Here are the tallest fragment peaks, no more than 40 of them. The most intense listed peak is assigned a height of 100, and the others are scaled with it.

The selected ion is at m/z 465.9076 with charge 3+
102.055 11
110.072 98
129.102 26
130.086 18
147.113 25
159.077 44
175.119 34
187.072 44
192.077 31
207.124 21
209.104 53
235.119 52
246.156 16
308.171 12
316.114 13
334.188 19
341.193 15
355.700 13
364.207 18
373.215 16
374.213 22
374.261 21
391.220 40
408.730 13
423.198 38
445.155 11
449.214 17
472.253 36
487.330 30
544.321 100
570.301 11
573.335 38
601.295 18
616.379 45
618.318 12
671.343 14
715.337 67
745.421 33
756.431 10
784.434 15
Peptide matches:
- RLSN[Deamidated]ENHGIAQR: high
Mods: deamidation on N4
Chemical formula: C56H94N22O20
Theoretical neutral mass: 1394.7015 Da
Precursor error: -0.4 ppm
Bond coverage: 6 of 11
From protein: Inter-alpha-trypsin inhibitor heavy chain H2 (ITIH2, P19823)
Residues: 464-475
Species: Homo sapiens
Measured neutral mass: 1394.701 Da
Residues whose order the peaks leave open: R1-N4, G8-I9, A10-Q11
Fragment matches: 544.321 y_5 | 110.072 H immonium | 715.337 b_6 | 472.253 b_4 | 175.119 y_1 | 374.213 y_3 | 601.295 b_5 | 341.193 y_6 2+ | 308.171 HGI internal | 102.055 E immonium

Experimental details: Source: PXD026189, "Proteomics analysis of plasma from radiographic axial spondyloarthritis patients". The sample comes from Homo sapiens. Recorded for this sample: material: depleted plasma; treatment: adalimumab; clinical group: axial spondyloarthritis, non-responder. Digestion enzyme: trypsin. Recorded on Q Exactive HF.